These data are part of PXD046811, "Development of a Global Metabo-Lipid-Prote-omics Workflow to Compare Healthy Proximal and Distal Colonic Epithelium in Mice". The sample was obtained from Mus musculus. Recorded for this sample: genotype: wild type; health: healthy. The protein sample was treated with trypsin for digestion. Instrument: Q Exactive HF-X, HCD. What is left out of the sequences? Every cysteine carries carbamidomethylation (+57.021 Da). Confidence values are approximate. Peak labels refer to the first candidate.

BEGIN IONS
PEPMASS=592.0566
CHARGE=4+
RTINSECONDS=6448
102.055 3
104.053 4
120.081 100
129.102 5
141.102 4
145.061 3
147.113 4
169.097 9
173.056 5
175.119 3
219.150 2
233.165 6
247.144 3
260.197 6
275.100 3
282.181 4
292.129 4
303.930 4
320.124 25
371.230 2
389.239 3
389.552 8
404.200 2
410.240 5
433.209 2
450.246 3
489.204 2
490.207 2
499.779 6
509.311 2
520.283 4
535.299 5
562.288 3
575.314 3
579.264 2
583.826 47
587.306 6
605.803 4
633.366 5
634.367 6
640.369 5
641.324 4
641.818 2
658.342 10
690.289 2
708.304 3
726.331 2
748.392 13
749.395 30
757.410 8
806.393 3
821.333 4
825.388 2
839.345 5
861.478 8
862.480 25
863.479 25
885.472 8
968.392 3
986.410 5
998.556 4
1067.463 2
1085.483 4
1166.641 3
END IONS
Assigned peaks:
mz,ion
175.119,y1 +R
450.246,y3 +FQ
587.306,y4 +H
658.342,y5 +A
757.410,y6 +V
885.472,y7 +Q
998.556,y8 +L
499.779,y8^2
535.299,y9^2 +A
1166.641,y10 +P
583.826,y10^2
389.552,y10^3
640.369,y11^2 +I
708.304,b6
839.345,b7 +M
986.410,b8 +F
1085.483,b9 +V
575.314,y10-NH3^2
690.289,b6-H2O
821.333,b7-H2O
1067.463,b9-H2O
102.055,a1
141.102,int(PA-CO)
169.097,int(PA)
219.150,int(FV-CO)
247.144,int(FV)
282.181,int(IPA)
410.240,int(PALQ)
509.311,int(PALQV)
104.053,immonium M
120.081,immonium F
Candidates, best first:
- EMKGDFMFVIPALQVAHFQR as its M+1 isotope 90%
Calculated monoisotopic mass: 2363.1919 Da
Matched intensity: 56%
Cleavages seen: 13 of 19
Measured neutral mass: 2364.197 Da (M+1 peak)
Looks chimeric with: DGFIDLMELK (2+), giving y1 147.113, b2 173.056, y2 260.197, b3 320.124, y3 389.239, b4 433.209, y4 520.283, y5 633.366, y6 748.392, y7 861.478